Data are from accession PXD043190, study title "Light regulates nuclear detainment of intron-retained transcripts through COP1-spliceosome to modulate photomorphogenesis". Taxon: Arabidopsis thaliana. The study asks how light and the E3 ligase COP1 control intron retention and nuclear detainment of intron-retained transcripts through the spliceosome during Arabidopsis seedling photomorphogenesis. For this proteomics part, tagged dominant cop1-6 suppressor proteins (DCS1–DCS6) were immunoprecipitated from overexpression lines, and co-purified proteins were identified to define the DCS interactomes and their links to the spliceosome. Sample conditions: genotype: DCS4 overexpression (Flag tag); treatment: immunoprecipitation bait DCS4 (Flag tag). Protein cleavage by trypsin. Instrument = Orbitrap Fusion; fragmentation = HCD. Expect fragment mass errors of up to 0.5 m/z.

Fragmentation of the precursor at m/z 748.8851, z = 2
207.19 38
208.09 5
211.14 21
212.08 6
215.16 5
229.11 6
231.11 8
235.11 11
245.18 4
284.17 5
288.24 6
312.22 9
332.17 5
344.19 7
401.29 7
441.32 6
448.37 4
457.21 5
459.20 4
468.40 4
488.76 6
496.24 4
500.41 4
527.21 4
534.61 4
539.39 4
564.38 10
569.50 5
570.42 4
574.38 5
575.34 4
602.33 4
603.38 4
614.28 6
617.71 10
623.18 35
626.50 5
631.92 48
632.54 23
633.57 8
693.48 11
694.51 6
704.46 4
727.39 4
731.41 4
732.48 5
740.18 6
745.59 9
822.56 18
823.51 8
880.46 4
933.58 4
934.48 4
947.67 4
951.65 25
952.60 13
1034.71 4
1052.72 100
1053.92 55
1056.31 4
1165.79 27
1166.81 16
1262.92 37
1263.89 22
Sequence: SFPLTEEEYILR - confident
Modifications: none
Error: -0.1 ppm
Fragment matches:
a2	207.19
b2	235.11
y2	288.24
b3	332.17
y3	401.29
y4	564.38
y10-H2O 2+	623.18
y10 2+	631.92
y5	693.48
y5 iso1	694.51
p-H2O 2+	740.18
y6	822.56
y6 iso1	823.51
y7-NH3	934.48
y7	951.65
y7 iso1	952.60
y8-H2O	1034.71
y8	1052.72
y8 iso1	1053.92
y9	1165.79
y9 iso1	1166.81
y10	1262.92
y10 iso1	1263.89